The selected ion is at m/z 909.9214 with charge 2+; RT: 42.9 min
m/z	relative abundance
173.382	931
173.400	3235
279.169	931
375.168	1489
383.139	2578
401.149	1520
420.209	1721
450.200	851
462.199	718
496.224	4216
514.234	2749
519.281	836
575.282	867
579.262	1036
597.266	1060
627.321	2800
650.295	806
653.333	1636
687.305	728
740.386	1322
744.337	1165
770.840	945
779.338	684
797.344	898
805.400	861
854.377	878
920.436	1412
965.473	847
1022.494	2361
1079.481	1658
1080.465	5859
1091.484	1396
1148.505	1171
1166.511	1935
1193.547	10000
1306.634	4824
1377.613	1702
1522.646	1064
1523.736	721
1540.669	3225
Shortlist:
- GGTAYFAEGPGASPNYIF: fairly high
Precursor mass error: +1.2 ppm
Explained intensity: 33%
Backbone bonds with an ion: 8 of 17
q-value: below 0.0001
Neutral mass: 1817.828 Da
Cleavage: one end was not made by the enzyme
Residues whose order the peaks leave open: G1-Y5, A7-E8, P10-A12, P14-N15, I17-F18
Peak assignments: b16 (1540.67) | y10 (1022.49) | b13 (1166.51) | b15 (1377.61) | b12 (1079.48) | y5 (653.33) | internal PNY (375.17) | b13-H2O (1148.51) | b16-H2O (1522.65) | b6 (597.27) | b6-H2O (579.26) | y2 (279.17) | b8 (797.34) | b9 (854.38) | b5 (450.20) | y9 (965.47) | b7-H2O (650.30) | internal SPNY (462.20) | b8-H2O (779.34)

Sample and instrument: Sample: Ferrimicrobium acidiphilum DSM 19497. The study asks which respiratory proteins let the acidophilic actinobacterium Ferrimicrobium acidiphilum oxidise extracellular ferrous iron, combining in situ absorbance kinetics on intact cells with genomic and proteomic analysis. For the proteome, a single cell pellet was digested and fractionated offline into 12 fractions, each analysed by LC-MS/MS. Sample details: run type: fraction series; strain: DSM 19497; material: cells; fraction: basic reverse phase fraction 10. Proteins were proteolysed with trypsin. The spectra come from Orbitrap Fusion, and fragmentation was by HCD.